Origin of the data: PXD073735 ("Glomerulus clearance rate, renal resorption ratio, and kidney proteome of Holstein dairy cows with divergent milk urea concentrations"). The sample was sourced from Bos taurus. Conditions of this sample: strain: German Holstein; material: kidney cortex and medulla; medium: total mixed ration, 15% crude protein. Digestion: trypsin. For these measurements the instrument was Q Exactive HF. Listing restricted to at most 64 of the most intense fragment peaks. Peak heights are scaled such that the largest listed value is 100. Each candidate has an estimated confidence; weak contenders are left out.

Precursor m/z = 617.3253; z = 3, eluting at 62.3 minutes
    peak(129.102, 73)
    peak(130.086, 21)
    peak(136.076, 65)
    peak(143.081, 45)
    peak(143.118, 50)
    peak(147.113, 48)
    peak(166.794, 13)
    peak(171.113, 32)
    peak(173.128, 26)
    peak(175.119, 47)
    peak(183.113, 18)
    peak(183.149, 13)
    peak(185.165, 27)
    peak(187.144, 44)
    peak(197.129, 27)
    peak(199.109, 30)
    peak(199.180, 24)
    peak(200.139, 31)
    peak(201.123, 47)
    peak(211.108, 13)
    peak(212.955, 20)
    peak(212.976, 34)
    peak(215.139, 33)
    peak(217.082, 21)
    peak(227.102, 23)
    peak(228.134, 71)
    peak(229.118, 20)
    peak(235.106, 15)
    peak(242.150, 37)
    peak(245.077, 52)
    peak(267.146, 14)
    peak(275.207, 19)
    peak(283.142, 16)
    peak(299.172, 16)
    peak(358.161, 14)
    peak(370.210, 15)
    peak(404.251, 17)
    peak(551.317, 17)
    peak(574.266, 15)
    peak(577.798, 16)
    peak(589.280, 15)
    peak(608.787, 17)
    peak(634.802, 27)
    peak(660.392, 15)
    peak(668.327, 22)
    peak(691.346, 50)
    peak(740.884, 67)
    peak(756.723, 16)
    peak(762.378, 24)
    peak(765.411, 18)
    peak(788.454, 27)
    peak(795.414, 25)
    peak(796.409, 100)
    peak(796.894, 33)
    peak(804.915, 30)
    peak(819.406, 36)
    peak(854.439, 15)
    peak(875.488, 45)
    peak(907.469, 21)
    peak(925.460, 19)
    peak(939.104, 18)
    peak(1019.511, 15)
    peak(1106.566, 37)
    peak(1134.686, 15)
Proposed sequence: AAVQVLDDIEKC(+47.98)LEKK, 0.90
Mods: trioxidation on C12 | Formula: C78H136N20O29S | Error: +2.0 ppm | Bond coverage: 11 of 15 | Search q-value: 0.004 | From protein: Methylmalonyl-CoA mutase, mitochondrial (MMUT, Q9GK13) | Neutral mass: 1848.954 Da | Residues the ladder does not order: D7-I9, C12-L13
Assignments:
    peak(129.102, 73) y1-H2O
    peak(130.086, 21) y1-NH3
    peak(136.076, 65) ?
    peak(143.081, 45) b2
    peak(143.118, 50) ?
    peak(147.113, 48) y1
    peak(166.794, 13) ?
    peak(171.113, 32) ?
    peak(173.128, 26) ?
    peak(175.119, 47) ?
    peak(183.113, 18) ?
    peak(183.149, 13) ?
    peak(185.165, 27) ?
    peak(187.144, 44) ?
    peak(197.129, 27) ?
    peak(199.109, 30) ?
    peak(199.180, 24) ?
    peak(200.139, 31) ?
    peak(201.123, 47) ?
    peak(211.108, 13) ?
    peak(212.955, 20) ?
    peak(212.976, 34) ?
    peak(215.139, 33) ?
    peak(217.082, 21) ?
    peak(227.102, 23) ?
    peak(228.134, 71) ?
    peak(229.118, 20) ?
    peak(235.106, 15) ?
    peak(242.150, 37) b3
    peak(245.077, 52) ?
    peak(267.146, 14) ?
    peak(275.207, 19) y2
    peak(283.142, 16) ?
    peak(299.172, 16) internal-AVQ
    peak(358.161, 14) internal-DIE
    peak(370.210, 15) b4
    peak(404.251, 17) y3
    peak(551.317, 17) ?
    peak(574.266, 15) ?
    peak(577.798, 16) ?
    peak(589.280, 15) ?
    peak(608.787, 17) ?
    peak(634.802, 27) y10++
    peak(660.392, 15) ?
    peak(668.327, 22) y5
    peak(691.346, 50) y11++
    peak(740.884, 67) y12++
    peak(756.723, 16) ?
    peak(762.378, 24) ?
    peak(765.411, 18) ?
    peak(788.454, 27) ?
    peak(795.414, 25) ?
    peak(796.409, 100) y6
    peak(796.894, 33) ?
    peak(804.915, 30) y13++
    peak(819.406, 36) ?
    peak(854.439, 15) y14++
    peak(875.488, 45) ?
    peak(907.469, 21) y7-H2O
    peak(925.460, 19) y7
    peak(939.104, 18) ?
    peak(1019.511, 15) ?
    peak(1106.566, 37) ?
    peak(1134.686, 15) ?